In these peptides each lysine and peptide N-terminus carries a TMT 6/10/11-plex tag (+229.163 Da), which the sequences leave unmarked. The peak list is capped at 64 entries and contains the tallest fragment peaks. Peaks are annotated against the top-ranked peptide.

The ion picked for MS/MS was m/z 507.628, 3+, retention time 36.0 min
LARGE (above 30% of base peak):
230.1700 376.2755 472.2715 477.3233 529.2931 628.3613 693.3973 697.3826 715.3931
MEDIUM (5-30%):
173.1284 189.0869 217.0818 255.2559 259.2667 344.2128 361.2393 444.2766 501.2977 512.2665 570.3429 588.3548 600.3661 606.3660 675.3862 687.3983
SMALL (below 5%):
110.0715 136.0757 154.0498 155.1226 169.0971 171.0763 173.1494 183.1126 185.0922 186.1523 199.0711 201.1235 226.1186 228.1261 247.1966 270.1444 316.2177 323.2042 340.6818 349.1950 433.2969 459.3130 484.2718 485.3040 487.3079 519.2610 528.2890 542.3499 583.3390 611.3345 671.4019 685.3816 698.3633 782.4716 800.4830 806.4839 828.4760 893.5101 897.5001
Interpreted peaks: 173.1284 is internal SI-CO, 183.1126 is internal SI-H2O, 189.0869 is internal SE-CO, 199.0711 is internal SE-H2O, 201.1235 is internal SI, 217.0818 is internal SE, 230.1700 is tag ion, 316.2177 is a1, 344.2128 is b1, 376.2755 is y1, 444.2766 is a2, 459.3130 is y2-H2O, 472.2715 is b2, 477.3233 is y2, 501.2977 is a3, 512.2665 is b3-NH3, 529.2931 is b3, 588.3548 is y3-H2O, 600.3661 is a4, 606.3660 is y3, 611.3345 is b4-NH3, 628.3613 is b4, 675.3862 is y4-H2O, 687.3983 is a5, 693.3973 is y4, 697.3826 is b5-H2O, 698.3633 is b5-NH3, 715.3931 is b5, 800.4830 is a6, 806.4839 is y5, 828.4760 is b6, 893.5101 is y6, 897.5001 is b7-H2O
Best match: NQGVSISETK (confidence 99%)
PTMs: only the fixed ones | Explained intensity: 84% | Cleavages seen: 9 of 9 | Protein's organism: Pisum sativum | Precursor neutral mass: 1519.862 Da | Order not fixed by the main ion series: none

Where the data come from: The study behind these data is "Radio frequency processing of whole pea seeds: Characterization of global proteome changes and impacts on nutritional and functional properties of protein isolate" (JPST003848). Biological source: Lathyrus oleraceus subsp. oleraceus. Protease for the digest: trypsin. Mass spectrometer used: Q Exactive.